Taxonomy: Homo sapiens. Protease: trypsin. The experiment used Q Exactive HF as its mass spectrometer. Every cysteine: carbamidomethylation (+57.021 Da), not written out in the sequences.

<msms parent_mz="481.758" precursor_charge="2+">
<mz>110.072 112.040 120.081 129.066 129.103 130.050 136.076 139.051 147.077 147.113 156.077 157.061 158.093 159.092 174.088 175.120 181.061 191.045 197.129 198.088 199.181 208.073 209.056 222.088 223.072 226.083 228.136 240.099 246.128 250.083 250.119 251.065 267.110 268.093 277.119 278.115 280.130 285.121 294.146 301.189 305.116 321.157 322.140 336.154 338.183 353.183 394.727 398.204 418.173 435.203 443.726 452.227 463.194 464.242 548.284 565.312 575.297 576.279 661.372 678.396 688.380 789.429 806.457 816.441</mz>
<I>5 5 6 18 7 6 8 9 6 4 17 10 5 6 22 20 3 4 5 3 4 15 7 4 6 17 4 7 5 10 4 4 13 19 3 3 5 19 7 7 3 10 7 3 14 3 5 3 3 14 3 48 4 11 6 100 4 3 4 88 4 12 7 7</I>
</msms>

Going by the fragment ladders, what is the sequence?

The neutral mass of the precursor (m/z 481.758, 2+) is 961.501 Da.

y ions, from the C-terminus, starting at water plus a proton (19.018):
y1 175.120: +156.102 = R
y2 338.183: +163.063 = Y
y3 452.227: +114.044 = N
y4 565.312: +113.085 = L/I
y5 678.396: +113.084 = L/I
y6 806.457: +128.061 = Q
Gap between the last y ion and the whole peptide (MH+): 156.05 = N with the terminal +42.01

The b-ion series, read from the N-terminus, with a start of 1.007 (one proton):
b1 157.061: +156.054 = N with the terminal +42.01
b2 285.121: +128.060 = Q
b3 398.204: +113.083 = L/I

The match is [Acetyl]-NQLLNYR (calculated mass 961.498 Da). The ladders do not distinguish L from I.

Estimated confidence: very likely
Explained peaks: 565.312 = y(4) | 678.396 = y(5) | 452.227 = y(3) | 175.120 = y(1) | 285.121 = b(2) | 268.093 = b(2)-NH3 | 129.066 = a(1) | 435.203 = y(3)-NH3 | 338.183 = y(2) | 267.110 = b(2)-H2O | 789.429 = y(6)-NH3 | 157.061 = b(1) | 321.157 = y(2)-NH3 | 136.076 = Y immonium | 806.457 = y(6) | 548.284 = y(4)-NH3 | 158.093 = y(1)-NH3 | 661.372 = y(5)-NH3 | 250.119 = internal NY-CO | 228.136 = internal LN | 398.204 = b(3) | 278.115 = internal NY